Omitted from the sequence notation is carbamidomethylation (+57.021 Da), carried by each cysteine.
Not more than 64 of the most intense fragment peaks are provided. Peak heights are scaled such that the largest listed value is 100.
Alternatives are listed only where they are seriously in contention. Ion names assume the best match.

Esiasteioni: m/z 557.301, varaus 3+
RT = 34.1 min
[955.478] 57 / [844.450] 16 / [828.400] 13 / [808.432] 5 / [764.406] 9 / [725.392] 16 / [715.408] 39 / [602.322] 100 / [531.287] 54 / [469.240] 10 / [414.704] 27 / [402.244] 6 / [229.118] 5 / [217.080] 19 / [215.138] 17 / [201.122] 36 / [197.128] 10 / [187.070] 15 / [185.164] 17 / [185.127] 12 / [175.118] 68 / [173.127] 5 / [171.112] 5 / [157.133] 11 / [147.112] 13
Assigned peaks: 175.118 (y1 +R) | 402.244 (y3 +QV) | 531.287 (y4 +E) | 602.322 (y5 +A) | 715.408 (y6 +L) | 844.450 (y7 +E) | 185.127 (b2 +LA) | 725.392 (b7) | 955.478 (b9 +TE) | 808.432 (b8-H2O) | 469.240 (b9-H2O²⁺) | 157.133 (a2) | 217.080 (int(ES))
Peptide call: LARPESATELAEQVR 0.99
Formula: C70H120N22O25; Theoretical neutral mass: 1668.8795 Da; Matched intensity: 71%; Residues the ladder does not order: L1-A2, R3-A7, Q13-V14

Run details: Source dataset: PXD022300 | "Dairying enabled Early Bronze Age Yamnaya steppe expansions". Sample conditions: organism: Homo sapiens; material: dental calculus (ancient). The protease here was trypsin. Spectra were acquired on Q Exactive HF.